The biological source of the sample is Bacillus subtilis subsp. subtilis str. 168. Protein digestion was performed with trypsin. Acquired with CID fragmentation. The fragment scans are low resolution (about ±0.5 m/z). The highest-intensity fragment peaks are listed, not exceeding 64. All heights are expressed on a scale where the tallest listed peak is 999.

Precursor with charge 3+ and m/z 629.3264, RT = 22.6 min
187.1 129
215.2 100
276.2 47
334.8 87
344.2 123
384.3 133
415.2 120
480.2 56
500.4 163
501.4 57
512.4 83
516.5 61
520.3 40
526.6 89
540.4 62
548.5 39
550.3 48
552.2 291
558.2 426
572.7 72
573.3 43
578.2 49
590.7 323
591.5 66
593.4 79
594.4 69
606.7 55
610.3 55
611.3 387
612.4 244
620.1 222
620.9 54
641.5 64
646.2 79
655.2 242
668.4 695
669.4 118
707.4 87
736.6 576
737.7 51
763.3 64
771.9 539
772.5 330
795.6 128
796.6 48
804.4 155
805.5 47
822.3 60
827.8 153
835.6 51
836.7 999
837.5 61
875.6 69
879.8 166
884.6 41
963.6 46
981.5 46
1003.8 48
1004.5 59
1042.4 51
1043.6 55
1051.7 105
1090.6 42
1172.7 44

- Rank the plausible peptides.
  * DVEAYEKPASKPAPQQK (prob. 99%)

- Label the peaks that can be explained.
  b2 (215.2); y6++ (334.8); b3 (344.2); b4 (415.2); y4 (500.4); y4 M+1 (501.4); y10++ (526.6); a5 (550.3); y15+++ (558.2); b5 (578.2); y11++ (590.7); y12++ (655.2); y6 (668.4); y6 M+1 (669.4); b6 (707.4); y13++ (736.6); y14++ (771.9); y15++ (836.7); y10 (1051.7); b10 (1090.6)